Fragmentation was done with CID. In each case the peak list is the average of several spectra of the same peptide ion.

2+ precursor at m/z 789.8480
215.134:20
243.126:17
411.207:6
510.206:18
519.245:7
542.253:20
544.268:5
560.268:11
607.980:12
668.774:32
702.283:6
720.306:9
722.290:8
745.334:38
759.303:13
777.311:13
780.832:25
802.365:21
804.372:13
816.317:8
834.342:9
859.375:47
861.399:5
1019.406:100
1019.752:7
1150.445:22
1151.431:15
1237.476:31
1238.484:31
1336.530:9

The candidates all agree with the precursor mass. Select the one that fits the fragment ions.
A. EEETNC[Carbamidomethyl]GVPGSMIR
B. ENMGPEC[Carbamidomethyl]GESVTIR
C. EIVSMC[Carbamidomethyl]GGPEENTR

C, i.e. EIVSMC[Carbamidomethyl]GGPEENTR.

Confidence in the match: 0.99
Marked peaks:
215.134 a2
243.126 b2
411.207 b4-H2O
510.206 y9++
519.245 y4
542.253 b5-H2O
560.268 b5
668.774 y12++
702.283 b6-H2O
720.306 b6
745.334 y6
759.303 b7-H2O
777.311 b7
780.832 parent-H2O++
802.365 y7
816.317 b8-H2O
834.342 b8
859.375 y8
1019.406 y9
1150.445 y10
1151.431 y10 isotope
1237.476 y11
1238.484 y11 isotope
1336.530 y12